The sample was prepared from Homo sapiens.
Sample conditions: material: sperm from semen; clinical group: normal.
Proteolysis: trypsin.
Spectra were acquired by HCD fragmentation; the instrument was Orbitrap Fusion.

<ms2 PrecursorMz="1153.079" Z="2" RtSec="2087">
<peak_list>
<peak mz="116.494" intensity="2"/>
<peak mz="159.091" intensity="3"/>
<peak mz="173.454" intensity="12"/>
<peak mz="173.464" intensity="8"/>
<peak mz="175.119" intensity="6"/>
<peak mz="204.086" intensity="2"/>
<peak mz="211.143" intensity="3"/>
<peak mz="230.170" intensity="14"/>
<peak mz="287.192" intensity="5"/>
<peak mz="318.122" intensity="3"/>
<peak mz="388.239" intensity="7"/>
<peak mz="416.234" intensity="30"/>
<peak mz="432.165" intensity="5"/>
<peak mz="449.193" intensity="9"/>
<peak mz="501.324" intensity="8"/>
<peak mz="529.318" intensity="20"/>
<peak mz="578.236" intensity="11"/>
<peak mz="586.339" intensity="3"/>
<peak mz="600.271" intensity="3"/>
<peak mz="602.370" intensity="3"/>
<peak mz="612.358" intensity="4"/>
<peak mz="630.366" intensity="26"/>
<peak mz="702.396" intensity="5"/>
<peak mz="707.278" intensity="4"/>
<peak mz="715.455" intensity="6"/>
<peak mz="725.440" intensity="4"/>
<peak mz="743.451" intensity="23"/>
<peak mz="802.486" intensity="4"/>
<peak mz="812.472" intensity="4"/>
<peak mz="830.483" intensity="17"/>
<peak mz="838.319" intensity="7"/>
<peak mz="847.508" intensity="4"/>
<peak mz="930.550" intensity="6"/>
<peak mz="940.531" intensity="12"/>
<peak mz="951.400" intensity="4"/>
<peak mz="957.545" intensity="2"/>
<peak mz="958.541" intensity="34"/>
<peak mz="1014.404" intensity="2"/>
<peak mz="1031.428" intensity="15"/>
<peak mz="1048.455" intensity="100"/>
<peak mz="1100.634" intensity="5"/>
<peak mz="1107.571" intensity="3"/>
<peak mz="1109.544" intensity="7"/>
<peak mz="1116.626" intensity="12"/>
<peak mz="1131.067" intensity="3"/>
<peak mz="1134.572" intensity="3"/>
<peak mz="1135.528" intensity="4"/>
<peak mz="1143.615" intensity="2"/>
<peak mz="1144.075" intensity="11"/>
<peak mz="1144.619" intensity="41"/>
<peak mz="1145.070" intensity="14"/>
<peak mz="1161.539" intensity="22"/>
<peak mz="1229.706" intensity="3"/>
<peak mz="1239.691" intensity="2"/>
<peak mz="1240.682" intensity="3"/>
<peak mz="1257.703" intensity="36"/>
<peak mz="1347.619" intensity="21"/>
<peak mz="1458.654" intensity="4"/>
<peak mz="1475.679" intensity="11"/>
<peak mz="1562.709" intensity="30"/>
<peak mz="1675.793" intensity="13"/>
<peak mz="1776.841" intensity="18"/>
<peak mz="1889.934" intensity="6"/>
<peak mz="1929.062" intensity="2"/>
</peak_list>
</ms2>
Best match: [TMT6plex]-GEITLSQWIPLMEENC[Carbamidomethyl]R - 99%
PTMs: a TMT 6/10/11-plex tag on the N-terminus and carbamidomethylation on C16
Chemical formula: C97[13C]4H162N25[15N]O31S2
Calculated monoisotopic mass: 2304.1445 Da
Explained intensity: 88%
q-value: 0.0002
Source protein: Bifunctional epoxide hydrolase 2 (EPHX2, P34913)
Protein positions: 56-72
Species: Homo sapiens
Neutral mass: 2304.143 Da
Order not shown by the fragments: N15-C16
Peak identities: 175.12 [y1+]; 449.19 [y3+]; 578.24 [y4+]; 707.28 [y5+]; 838.32 [y6+]; 951.40 [y7+]; 1048.46 [y8+]; 1161.54 [y9+]; 1347.62 [y10+]; 1475.68 [y11+]; 1562.71 [y12+]; 1675.79 [y13+]; 1776.84 [y14+]; 1889.93 [y15+]; 287.19 [b1+]; 416.23 [b2+]; 529.32 [b3+]; 630.37 [b4+]; 743.45 [b5+]; 830.48 [b6+]; 958.54 [b7+]; 1144.62 [b8+]; 1257.70 [b9+]; 318.12 [y2-NH3+]; 432.17 [y3-NH3+]; 1031.43 [y8-NH3+]; 1458.65 [y11-NH3+]; 612.36 [b4-H2O+]; 725.44 [b5-H2O+]; 812.47 [b6-H2O+]; 940.53 [b7-H2O+]; 1239.69 [b9-H2O+]; 1240.68 [b9-NH3+]; 388.24 [a2+]; 501.32 [a3+]; 602.37 [a4+]; 715.46 [a5+]; 802.49 [a6+]; 930.55 [a7+]; 1116.63 [a8+]; 1229.71 [a9+]; 1144.08 [prec-H2O++]; 211.14 [internal IP]; 600.27 [internal PLMEE]; 159.09 [imm. W]; 230.17 [cleaved tag]